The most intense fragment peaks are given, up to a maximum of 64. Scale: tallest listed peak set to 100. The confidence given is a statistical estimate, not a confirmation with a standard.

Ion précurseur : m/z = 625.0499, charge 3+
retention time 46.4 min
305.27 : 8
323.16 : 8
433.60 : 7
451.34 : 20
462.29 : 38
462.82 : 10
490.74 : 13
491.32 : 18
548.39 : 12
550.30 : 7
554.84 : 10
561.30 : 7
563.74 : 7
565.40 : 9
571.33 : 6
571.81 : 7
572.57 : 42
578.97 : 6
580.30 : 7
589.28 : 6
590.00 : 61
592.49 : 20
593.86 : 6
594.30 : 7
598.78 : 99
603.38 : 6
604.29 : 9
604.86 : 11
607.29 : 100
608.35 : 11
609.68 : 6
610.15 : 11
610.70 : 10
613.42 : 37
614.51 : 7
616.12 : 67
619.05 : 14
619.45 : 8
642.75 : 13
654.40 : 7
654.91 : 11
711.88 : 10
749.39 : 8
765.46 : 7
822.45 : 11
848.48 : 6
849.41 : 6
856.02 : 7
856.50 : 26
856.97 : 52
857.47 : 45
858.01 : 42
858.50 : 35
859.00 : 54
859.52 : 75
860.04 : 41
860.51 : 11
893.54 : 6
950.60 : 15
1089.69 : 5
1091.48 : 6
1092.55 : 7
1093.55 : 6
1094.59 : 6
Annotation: 451.34 [y1 +K(+304.21)], 565.40 [y2 +N], 765.46 [y4 +SL], 893.54 [y5 +Q], 950.60 [y6 +G], 749.39 [y8++ +K(+304.21)D], 462.29 [b3++ +(+304.21)-AK(+304.21)D], 490.74 [b4++ +G], 554.84 [b5++ +Q], 598.78 [b6++ +S], 654.91 [b7++ +L], 711.88 [b8++ +N], 548.39 [y2-NH3], 619.05 [precursor-H2O+++]
Ranked matches:
  (+304.21)-AK(+304.21)DGQSLNK(+304.21) (99%)
PTMs: a TMTpro tag on the N-terminus, a TMTpro tag on K2 and a TMTpro tag on K9; Monoisotopic mass: 1872.1250 Da; Precursor mass error: +1.5 ppm; Backbone bonds with an ion: 7 of 8; Protein match: Circadian input-output histidine kinase CikA (KY5_5876, A0A291QHD3); Location: 14-22; Organism: Streptomyces formicae; Neutral mass: 1872.128 Da

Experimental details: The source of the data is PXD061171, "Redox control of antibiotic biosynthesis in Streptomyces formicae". The sample material stems from Streptomyces formicae. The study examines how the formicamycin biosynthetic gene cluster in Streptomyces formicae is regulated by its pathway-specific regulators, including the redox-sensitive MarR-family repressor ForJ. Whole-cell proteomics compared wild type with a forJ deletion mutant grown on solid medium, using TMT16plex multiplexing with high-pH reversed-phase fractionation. Conditions of this sample: material: whole-cell biomass; medium: SFM agar; time: 5 days growth. The digest was prepared with trypsin. Spectra were acquired by CID fragmentation; the instrument was Orbitrap Eclipse. Expect fragment mass errors of up to 0.5 m/z.